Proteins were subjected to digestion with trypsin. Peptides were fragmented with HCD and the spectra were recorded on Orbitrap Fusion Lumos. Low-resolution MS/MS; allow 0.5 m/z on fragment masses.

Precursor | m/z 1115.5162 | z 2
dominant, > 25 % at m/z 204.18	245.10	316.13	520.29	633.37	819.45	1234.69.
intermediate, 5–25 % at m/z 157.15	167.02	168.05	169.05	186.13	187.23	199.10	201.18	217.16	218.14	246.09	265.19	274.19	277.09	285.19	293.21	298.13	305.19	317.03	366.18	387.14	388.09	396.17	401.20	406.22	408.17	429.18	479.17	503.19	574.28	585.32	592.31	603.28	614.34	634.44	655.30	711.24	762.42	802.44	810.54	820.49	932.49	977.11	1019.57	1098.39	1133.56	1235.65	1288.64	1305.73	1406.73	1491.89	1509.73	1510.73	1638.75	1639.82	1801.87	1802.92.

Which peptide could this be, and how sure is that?
DEAIYECTATNSLGEINTSAK
Est. probability: 99%

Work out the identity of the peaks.
201.18 y2-17; 217.16 a2; 218.14 y2; 245.10 b2; 298.13 b3-18; 305.19 y3; 316.13 b3; 401.20 a4; 406.22 y4; 429.18 b4; 503.19 y5-17; 520.29 y5; 574.28 b5-18; 592.31 b5; 633.37 y6; 634.44 y6 isotope; 762.42 y7; 802.44 y8-17; 819.45 y8; 820.49 y8 isotope; 932.49 y9; 1019.57 y10; 1133.56 y11; 1234.69 y12; 1235.65 y12 isotope; 1288.64 y13-17; 1305.73 y13; 1406.73 y14; 1509.73 y15; 1510.73 y15 isotope; 1638.75 y16; 1639.82 y16 isotope; 1801.87 y17; 1802.92 y17 isotope